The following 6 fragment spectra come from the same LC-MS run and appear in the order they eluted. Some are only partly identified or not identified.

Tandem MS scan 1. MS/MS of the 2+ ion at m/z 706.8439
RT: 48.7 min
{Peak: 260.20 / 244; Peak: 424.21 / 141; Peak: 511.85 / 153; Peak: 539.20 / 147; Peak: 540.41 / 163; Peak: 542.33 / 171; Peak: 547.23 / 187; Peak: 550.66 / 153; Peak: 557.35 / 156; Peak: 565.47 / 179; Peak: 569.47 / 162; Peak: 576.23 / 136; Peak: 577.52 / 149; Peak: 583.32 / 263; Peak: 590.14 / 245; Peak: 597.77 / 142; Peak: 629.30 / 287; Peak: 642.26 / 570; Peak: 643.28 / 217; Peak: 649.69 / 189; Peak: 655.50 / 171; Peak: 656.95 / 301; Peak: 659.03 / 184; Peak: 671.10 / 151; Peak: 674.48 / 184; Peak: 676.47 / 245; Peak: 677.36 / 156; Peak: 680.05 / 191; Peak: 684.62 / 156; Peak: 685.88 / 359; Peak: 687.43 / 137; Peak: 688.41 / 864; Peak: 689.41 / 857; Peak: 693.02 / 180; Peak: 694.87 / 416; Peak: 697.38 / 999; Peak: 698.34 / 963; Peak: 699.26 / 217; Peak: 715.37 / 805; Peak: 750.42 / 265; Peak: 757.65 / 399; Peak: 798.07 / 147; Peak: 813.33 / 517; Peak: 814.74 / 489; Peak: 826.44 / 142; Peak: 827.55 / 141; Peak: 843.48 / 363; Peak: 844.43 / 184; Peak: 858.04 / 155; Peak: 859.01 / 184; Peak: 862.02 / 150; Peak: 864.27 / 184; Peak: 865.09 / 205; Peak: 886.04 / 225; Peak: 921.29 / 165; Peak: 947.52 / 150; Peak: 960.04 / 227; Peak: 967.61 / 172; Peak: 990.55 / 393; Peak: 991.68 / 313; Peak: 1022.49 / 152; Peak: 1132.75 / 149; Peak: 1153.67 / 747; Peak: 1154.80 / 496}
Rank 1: MQYFQPTIQEK
Probability: 75%
Competing matches: none found
Precursor neutral mass: 1411.673 Da
Assignments:
{Peak: 260.20 / 244 b2; Peak: 424.21 / 141 unknown; Peak: 511.85 / 153 unknown; Peak: 539.20 / 147 unknown; Peak: 540.41 / 163 unknown; Peak: 542.33 / 171 a4; Peak: 547.23 / 187 unknown; Peak: 550.66 / 153 unknown; Peak: 557.35 / 156 unknown; Peak: 565.47 / 179 unknown; Peak: 569.47 / 162 unknown; Peak: 576.23 / 136 unknown; Peak: 577.52 / 149 y9++; Peak: 583.32 / 263 unknown; Peak: 590.14 / 245 unknown; Peak: 597.77 / 142 unknown; Peak: 629.30 / 287 unknown; Peak: 642.26 / 570 unknown; Peak: 643.28 / 217 unknown; Peak: 649.69 / 189 unknown; Peak: 655.50 / 171 unknown; Peak: 656.95 / 301 unknown; Peak: 659.03 / 184 unknown; Peak: 671.10 / 151 unknown; Peak: 674.48 / 184 unknown; Peak: 676.47 / 245 unknown; Peak: 677.36 / 156 unknown; Peak: 680.05 / 191 unknown; Peak: 684.62 / 156 unknown; Peak: 685.88 / 359 unknown; Peak: 687.43 / 137 unknown; Peak: 688.41 / 864 unknown; Peak: 689.41 / 857 unknown; Peak: 693.02 / 180 unknown; Peak: 694.87 / 416 unknown; Peak: 697.38 / 999 unknown; Peak: 698.34 / 963 unknown; Peak: 699.26 / 217 unknown; Peak: 715.37 / 805 y6; Peak: 750.42 / 265 unknown; Peak: 757.65 / 399 unknown; Peak: 798.07 / 147 unknown; Peak: 813.33 / 517 unknown; Peak: 814.74 / 489 unknown; Peak: 826.44 / 142 y7-NH3; Peak: 827.55 / 141 unknown; Peak: 843.48 / 363 y7; Peak: 844.43 / 184 y7 M+1; Peak: 858.04 / 155 unknown; Peak: 859.01 / 184 unknown; Peak: 862.02 / 150 unknown; Peak: 864.27 / 184 unknown; Peak: 865.09 / 205 unknown; Peak: 886.04 / 225 unknown; Peak: 921.29 / 165 unknown; Peak: 947.52 / 150 unknown; Peak: 960.04 / 227 unknown; Peak: 967.61 / 172 unknown; Peak: 990.55 / 393 y8; Peak: 991.68 / 313 y8 M+1; Peak: 1022.49 / 152 unknown; Peak: 1132.75 / 149 unknown; Peak: 1153.67 / 747 y9; Peak: 1154.80 / 496 y9 M+1}

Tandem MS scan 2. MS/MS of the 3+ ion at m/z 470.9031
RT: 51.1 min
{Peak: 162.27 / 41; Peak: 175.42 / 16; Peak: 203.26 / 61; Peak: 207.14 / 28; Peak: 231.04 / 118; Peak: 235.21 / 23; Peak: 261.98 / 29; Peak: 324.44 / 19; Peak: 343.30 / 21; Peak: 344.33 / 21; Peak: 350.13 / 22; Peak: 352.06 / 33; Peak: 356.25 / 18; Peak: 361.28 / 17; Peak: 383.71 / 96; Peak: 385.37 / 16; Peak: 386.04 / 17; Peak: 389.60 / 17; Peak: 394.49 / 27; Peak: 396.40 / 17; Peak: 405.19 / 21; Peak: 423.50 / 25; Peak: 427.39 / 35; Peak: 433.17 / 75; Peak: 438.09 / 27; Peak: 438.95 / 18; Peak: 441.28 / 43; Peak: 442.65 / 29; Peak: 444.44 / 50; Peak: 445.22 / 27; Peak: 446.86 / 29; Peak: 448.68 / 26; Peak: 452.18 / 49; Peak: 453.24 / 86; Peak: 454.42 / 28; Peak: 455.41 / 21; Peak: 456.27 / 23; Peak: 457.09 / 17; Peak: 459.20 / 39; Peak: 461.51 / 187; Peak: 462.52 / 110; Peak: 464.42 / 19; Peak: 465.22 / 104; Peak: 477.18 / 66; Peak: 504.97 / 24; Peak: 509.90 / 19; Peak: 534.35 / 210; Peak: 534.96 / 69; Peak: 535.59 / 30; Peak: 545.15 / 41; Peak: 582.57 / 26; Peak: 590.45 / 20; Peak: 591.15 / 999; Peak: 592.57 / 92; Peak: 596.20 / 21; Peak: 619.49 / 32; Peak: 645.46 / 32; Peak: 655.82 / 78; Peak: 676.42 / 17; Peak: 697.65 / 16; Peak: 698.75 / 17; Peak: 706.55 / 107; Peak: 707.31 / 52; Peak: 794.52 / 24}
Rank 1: TEIDADFPHPLR
Probability: 99%
Competing matches: none found
Modifications: none; Calculated monoisotopic mass: 1409.6939 Da; Precursor neutral mass: 1409.687 Da
Assignments:
{Peak: 162.27 / 41 unknown; Peak: 175.42 / 16 unknown; Peak: 203.26 / 61 unknown; Peak: 207.14 / 28 unknown; Peak: 231.04 / 118 b2; Peak: 235.21 / 23 unknown; Peak: 261.98 / 29 unknown; Peak: 324.44 / 19 unknown; Peak: 343.30 / 21 unknown; Peak: 344.33 / 21 unknown; Peak: 350.13 / 22 unknown; Peak: 352.06 / 33 unknown; Peak: 356.25 / 18 unknown; Peak: 361.28 / 17 unknown; Peak: 383.71 / 96 y6++; Peak: 385.37 / 16 unknown; Peak: 386.04 / 17 unknown; Peak: 389.60 / 17 unknown; Peak: 394.49 / 27 unknown; Peak: 396.40 / 17 unknown; Peak: 405.19 / 21 unknown; Peak: 423.50 / 25 unknown; Peak: 427.39 / 35 unknown; Peak: 433.17 / 75 unknown; Peak: 438.09 / 27 unknown; Peak: 438.95 / 18 unknown; Peak: 441.28 / 43 unknown; Peak: 442.65 / 29 unknown; Peak: 444.44 / 50 unknown; Peak: 445.22 / 27 unknown; Peak: 446.86 / 29 unknown; Peak: 448.68 / 26 unknown; Peak: 452.18 / 49 unknown; Peak: 453.24 / 86 unknown; Peak: 454.42 / 28 unknown; Peak: 455.41 / 21 unknown; Peak: 456.27 / 23 unknown; Peak: 457.09 / 17 unknown; Peak: 459.20 / 39 b4; Peak: 461.51 / 187 unknown; Peak: 462.52 / 110 unknown; Peak: 464.42 / 19 unknown; Peak: 465.22 / 104 p-H2O+++; Peak: 477.18 / 66 unknown; Peak: 504.97 / 24 unknown; Peak: 509.90 / 19 unknown; Peak: 534.35 / 210 y9++; Peak: 534.96 / 69 unknown; Peak: 535.59 / 30 unknown; Peak: 545.15 / 41 unknown; Peak: 582.57 / 26 unknown; Peak: 590.45 / 20 unknown; Peak: 591.15 / 999 y10++; Peak: 592.57 / 92 unknown; Peak: 596.20 / 21 unknown; Peak: 619.49 / 32 unknown; Peak: 645.46 / 32 unknown; Peak: 655.82 / 78 unknown; Peak: 676.42 / 17 unknown; Peak: 697.65 / 16 unknown; Peak: 698.75 / 17 unknown; Peak: 706.55 / 107 unknown; Peak: 707.31 / 52 unknown; Peak: 794.52 / 24 unknown}

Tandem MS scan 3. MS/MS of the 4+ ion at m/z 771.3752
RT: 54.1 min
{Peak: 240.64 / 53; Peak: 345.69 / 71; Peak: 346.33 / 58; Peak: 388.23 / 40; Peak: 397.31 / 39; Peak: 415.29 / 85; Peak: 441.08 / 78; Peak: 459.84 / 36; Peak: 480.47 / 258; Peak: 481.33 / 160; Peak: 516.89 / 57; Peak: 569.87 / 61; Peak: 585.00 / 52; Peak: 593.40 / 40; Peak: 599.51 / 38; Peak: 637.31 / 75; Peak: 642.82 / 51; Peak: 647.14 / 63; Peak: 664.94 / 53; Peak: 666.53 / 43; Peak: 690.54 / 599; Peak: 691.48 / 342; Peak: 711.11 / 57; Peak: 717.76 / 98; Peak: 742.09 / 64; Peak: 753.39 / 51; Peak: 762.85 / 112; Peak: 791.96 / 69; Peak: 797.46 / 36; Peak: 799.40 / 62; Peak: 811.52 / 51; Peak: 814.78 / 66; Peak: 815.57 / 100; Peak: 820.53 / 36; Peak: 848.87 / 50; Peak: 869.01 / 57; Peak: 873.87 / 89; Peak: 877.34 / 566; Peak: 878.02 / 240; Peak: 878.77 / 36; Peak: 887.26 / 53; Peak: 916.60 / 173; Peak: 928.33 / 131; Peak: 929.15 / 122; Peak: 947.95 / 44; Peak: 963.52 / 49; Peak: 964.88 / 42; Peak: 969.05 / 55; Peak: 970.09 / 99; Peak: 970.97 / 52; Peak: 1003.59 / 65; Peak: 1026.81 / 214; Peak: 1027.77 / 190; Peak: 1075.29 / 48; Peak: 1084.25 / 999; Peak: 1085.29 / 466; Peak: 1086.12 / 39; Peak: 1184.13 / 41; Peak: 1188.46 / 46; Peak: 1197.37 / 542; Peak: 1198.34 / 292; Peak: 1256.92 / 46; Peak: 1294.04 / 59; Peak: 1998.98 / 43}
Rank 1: [Gln->pyro-Glu]-QLSIDTRPFRPASEGNPSDDPEPLPAHR
Probability: 90%
Competing matches: none found
Modifications: cyclisation to pyroglutamate on the N-terminus; Calculated monoisotopic mass: 3081.4904 Da; Precursor neutral mass: 3081.472 Da
Assignments:
{Peak: 240.64 / 53 y4++; Peak: 345.69 / 71 unknown; Peak: 346.33 / 58 unknown; Peak: 388.23 / 40 unknown; Peak: 397.31 / 39 a4; Peak: 415.29 / 85 unknown; Peak: 441.08 / 78 unknown; Peak: 459.84 / 36 unknown; Peak: 480.47 / 258 y4; Peak: 481.33 / 160 unknown; Peak: 516.89 / 57 unknown; Peak: 569.87 / 61 unknown; Peak: 585.00 / 52 unknown; Peak: 593.40 / 40 y5; Peak: 599.51 / 38 b10++; Peak: 637.31 / 75 unknown; Peak: 642.82 / 51 unknown; Peak: 647.14 / 63 unknown; Peak: 664.94 / 53 unknown; Peak: 666.53 / 43 unknown; Peak: 690.54 / 599 y6; Peak: 691.48 / 342 y6 M+1; Peak: 711.11 / 57 unknown; Peak: 717.76 / 98 unknown; Peak: 742.09 / 64 unknown; Peak: 753.39 / 51 unknown; Peak: 762.85 / 112 y21+++; Peak: 791.96 / 69 unknown; Peak: 797.46 / 36 b7; Peak: 799.40 / 62 unknown; Peak: 811.52 / 51 unknown; Peak: 814.78 / 66 unknown; Peak: 815.57 / 100 unknown; Peak: 820.53 / 36 unknown; Peak: 848.87 / 50 unknown; Peak: 869.01 / 57 unknown; Peak: 873.87 / 89 unknown; Peak: 877.34 / 566 b16++; Peak: 878.02 / 240 unknown; Peak: 878.77 / 36 unknown; Peak: 887.26 / 53 unknown; Peak: 916.60 / 173 y8; Peak: 928.33 / 131 unknown; Peak: 929.15 / 122 unknown; Peak: 947.95 / 44 unknown; Peak: 963.52 / 49 unknown; Peak: 964.88 / 42 unknown; Peak: 969.05 / 55 b18++; Peak: 970.09 / 99 unknown; Peak: 970.97 / 52 unknown; Peak: 1003.59 / 65 unknown; Peak: 1026.81 / 214 b19++; Peak: 1027.77 / 190 unknown; Peak: 1075.29 / 48 b20-H2O++; Peak: 1084.25 / 999 b20++; Peak: 1085.29 / 466 unknown; Peak: 1086.12 / 39 unknown; Peak: 1184.13 / 41 unknown; Peak: 1188.46 / 46 unknown; Peak: 1197.37 / 542 b22++; Peak: 1198.34 / 292 unknown; Peak: 1256.92 / 46 unknown; Peak: 1294.04 / 59 unknown; Peak: 1998.98 / 43 unknown}

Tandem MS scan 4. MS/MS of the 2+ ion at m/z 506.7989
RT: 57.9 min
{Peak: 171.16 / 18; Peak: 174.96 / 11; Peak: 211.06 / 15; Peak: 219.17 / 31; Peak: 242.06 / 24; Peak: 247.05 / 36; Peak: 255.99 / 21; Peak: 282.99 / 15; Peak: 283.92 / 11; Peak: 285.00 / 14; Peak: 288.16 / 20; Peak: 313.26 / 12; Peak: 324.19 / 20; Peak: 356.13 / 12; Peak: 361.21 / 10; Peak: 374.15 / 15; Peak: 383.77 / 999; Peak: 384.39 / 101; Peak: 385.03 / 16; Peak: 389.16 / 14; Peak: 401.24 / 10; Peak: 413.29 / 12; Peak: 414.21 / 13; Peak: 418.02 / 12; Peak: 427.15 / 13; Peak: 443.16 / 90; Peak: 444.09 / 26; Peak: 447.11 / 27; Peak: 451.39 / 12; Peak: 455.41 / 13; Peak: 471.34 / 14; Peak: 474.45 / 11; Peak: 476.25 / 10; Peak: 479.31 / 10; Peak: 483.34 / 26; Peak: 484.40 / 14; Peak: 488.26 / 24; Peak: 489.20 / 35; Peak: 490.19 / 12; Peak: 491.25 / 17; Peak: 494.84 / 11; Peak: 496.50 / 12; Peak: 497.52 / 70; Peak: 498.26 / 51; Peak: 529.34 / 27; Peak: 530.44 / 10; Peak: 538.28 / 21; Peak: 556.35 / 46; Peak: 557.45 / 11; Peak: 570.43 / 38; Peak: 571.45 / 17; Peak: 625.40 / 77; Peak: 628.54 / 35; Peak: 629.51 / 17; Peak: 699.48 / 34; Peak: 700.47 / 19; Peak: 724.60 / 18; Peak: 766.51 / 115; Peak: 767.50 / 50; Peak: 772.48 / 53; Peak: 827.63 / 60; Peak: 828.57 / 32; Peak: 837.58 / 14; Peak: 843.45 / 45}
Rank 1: FVPLLPGNR
Probability: 35%
Competing matches: none found
Precursor neutral mass: 1011.583 Da
Assignments:
{Peak: 171.16 / 18 unknown; Peak: 174.96 / 11 unknown; Peak: 211.06 / 15 unknown; Peak: 219.17 / 31 a2; Peak: 242.06 / 24 unknown; Peak: 247.05 / 36 b2; Peak: 255.99 / 21 unknown; Peak: 282.99 / 15 unknown; Peak: 283.92 / 11 unknown; Peak: 285.00 / 14 unknown; Peak: 288.16 / 20 unknown; Peak: 313.26 / 12 unknown; Peak: 324.19 / 20 unknown; Peak: 356.13 / 12 unknown; Peak: 361.21 / 10 unknown; Peak: 374.15 / 15 unknown; Peak: 383.77 / 999 y7++; Peak: 384.39 / 101 unknown; Peak: 385.03 / 16 unknown; Peak: 389.16 / 14 unknown; Peak: 401.24 / 10 unknown; Peak: 413.29 / 12 unknown; Peak: 414.21 / 13 unknown; Peak: 418.02 / 12 unknown; Peak: 427.15 / 13 unknown; Peak: 443.16 / 90 y4; Peak: 444.09 / 26 y4 M+1; Peak: 447.11 / 27 unknown; Peak: 451.39 / 12 unknown; Peak: 455.41 / 13 unknown; Peak: 471.34 / 14 unknown; Peak: 474.45 / 11 unknown; Peak: 476.25 / 10 unknown; Peak: 479.31 / 10 unknown; Peak: 483.34 / 26 unknown; Peak: 484.40 / 14 unknown; Peak: 488.26 / 24 unknown; Peak: 489.20 / 35 unknown; Peak: 490.19 / 12 unknown; Peak: 491.25 / 17 unknown; Peak: 494.84 / 11 unknown; Peak: 496.50 / 12 unknown; Peak: 497.52 / 70 unknown; Peak: 498.26 / 51 unknown; Peak: 529.34 / 27 unknown; Peak: 530.44 / 10 unknown; Peak: 538.28 / 21 unknown; Peak: 556.35 / 46 y5; Peak: 557.45 / 11 y5 M+1; Peak: 570.43 / 38 b5; Peak: 571.45 / 17 b5 M+1; Peak: 625.40 / 77 unknown; Peak: 628.54 / 35 unknown; Peak: 629.51 / 17 unknown; Peak: 699.48 / 34 unknown; Peak: 700.47 / 19 unknown; Peak: 724.60 / 18 unknown; Peak: 766.51 / 115 y7; Peak: 767.50 / 50 y7 M+1; Peak: 772.48 / 53 unknown; Peak: 827.63 / 60 unknown; Peak: 828.57 / 32 unknown; Peak: 837.58 / 14 unknown; Peak: 843.45 / 45 unknown}

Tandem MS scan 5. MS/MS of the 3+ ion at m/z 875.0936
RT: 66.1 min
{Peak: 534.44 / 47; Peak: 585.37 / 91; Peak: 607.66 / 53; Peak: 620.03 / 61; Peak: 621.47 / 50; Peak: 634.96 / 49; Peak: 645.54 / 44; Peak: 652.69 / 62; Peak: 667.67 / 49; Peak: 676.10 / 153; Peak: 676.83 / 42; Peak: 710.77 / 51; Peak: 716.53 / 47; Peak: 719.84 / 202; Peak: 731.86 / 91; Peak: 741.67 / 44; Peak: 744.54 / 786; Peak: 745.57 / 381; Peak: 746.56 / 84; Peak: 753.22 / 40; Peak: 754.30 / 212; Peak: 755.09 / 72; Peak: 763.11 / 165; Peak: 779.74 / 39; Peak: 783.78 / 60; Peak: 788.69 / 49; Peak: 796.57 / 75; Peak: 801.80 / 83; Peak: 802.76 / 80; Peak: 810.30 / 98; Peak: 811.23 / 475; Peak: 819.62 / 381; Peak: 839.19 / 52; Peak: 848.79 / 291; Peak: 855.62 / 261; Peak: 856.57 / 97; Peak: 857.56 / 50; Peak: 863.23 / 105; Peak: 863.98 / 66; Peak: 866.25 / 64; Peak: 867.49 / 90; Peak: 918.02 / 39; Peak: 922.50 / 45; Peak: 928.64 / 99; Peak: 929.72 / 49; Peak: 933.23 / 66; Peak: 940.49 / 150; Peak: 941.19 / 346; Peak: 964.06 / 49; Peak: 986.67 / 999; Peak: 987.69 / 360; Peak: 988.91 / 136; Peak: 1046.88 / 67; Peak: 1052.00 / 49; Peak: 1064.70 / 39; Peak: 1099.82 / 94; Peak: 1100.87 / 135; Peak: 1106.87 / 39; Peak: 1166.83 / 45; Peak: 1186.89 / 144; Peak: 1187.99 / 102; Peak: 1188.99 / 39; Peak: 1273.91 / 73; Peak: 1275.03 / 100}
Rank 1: M[Oxidation]PVKPDDEPPDLSSIIEPITEER
Probability: 90%
Competing matches: none found
Modifications: oxidation on M1; Calculated monoisotopic mass: 2622.2735 Da; Precursor neutral mass: 2622.259 Da
Assignments:
{Peak: 534.44 / 47 y4; Peak: 585.37 / 91 unknown; Peak: 607.66 / 53 unknown; Peak: 620.03 / 61 unknown; Peak: 621.47 / 50 unknown; Peak: 634.96 / 49 unknown; Peak: 645.54 / 44 unknown; Peak: 652.69 / 62 unknown; Peak: 667.67 / 49 unknown; Peak: 676.10 / 153 b12++; Peak: 676.83 / 42 unknown; Peak: 710.77 / 51 unknown; Peak: 716.53 / 47 unknown; Peak: 719.84 / 202 unknown; Peak: 731.86 / 91 unknown; Peak: 741.67 / 44 unknown; Peak: 744.54 / 786 y6; Peak: 745.57 / 381 y6 M+1; Peak: 746.56 / 84 unknown; Peak: 753.22 / 40 unknown; Peak: 754.30 / 212 unknown; Peak: 755.09 / 72 unknown; Peak: 763.11 / 165 b14++; Peak: 779.74 / 39 unknown; Peak: 783.78 / 60 unknown; Peak: 788.69 / 49 unknown; Peak: 796.57 / 75 unknown; Peak: 801.80 / 83 unknown; Peak: 802.76 / 80 unknown; Peak: 810.30 / 98 unknown; Peak: 811.23 / 475 unknown; Peak: 819.62 / 381 b15++; Peak: 839.19 / 52 unknown; Peak: 848.79 / 291 y15++; Peak: 855.62 / 261 y7-H2O; Peak: 856.57 / 97 unknown; Peak: 857.56 / 50 unknown; Peak: 863.23 / 105 unknown; Peak: 863.98 / 66 unknown; Peak: 866.25 / 64 unknown; Peak: 867.49 / 90 unknown; Peak: 918.02 / 39 unknown; Peak: 922.50 / 45 unknown; Peak: 928.64 / 99 b8; Peak: 929.72 / 49 b8 M+1; Peak: 933.23 / 66 unknown; Peak: 940.49 / 150 b17++; Peak: 941.19 / 346 unknown; Peak: 964.06 / 49 unknown; Peak: 986.67 / 999 y8; Peak: 987.69 / 360 y8 M+1; Peak: 988.91 / 136 unknown; Peak: 1046.88 / 67 unknown; Peak: 1052.00 / 49 unknown; Peak: 1064.70 / 39 unknown; Peak: 1099.82 / 94 y9; Peak: 1100.87 / 135 unknown; Peak: 1106.87 / 39 unknown; Peak: 1166.83 / 45 unknown; Peak: 1186.89 / 144 y10; Peak: 1187.99 / 102 y10 M+1; Peak: 1188.99 / 39 unknown; Peak: 1273.91 / 73 y11; Peak: 1275.03 / 100 unknown}

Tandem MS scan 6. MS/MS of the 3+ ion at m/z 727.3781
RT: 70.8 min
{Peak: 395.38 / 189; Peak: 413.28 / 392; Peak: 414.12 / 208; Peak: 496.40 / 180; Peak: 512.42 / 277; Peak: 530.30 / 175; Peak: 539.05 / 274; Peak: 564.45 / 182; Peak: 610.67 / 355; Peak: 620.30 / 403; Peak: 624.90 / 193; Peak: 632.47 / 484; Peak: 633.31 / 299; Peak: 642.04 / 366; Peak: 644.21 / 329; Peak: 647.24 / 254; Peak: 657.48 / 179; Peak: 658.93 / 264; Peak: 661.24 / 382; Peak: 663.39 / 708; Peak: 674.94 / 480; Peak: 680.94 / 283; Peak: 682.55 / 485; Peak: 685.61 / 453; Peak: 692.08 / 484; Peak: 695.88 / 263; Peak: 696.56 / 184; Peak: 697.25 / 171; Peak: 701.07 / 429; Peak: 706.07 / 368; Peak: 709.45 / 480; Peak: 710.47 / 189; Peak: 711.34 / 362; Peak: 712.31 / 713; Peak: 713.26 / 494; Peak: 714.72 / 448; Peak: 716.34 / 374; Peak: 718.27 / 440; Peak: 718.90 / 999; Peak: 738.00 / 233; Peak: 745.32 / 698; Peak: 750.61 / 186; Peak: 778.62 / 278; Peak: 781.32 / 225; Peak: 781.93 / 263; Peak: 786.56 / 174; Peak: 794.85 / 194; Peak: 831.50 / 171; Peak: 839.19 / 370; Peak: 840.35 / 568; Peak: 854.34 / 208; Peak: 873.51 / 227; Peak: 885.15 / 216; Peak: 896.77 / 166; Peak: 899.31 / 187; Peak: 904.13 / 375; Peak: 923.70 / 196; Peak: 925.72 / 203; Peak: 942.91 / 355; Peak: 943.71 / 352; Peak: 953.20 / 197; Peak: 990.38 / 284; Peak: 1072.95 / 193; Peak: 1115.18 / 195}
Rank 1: not identified
Precursor neutral mass: 2179.112 Da

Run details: Taxon: Homo sapiens. Digestion: trypsin. Fragment spectra were generated by CID and measured on LTQ Orbitrap Velos. Fragments were measured at unit resolution, so match them within 0.5 m/z.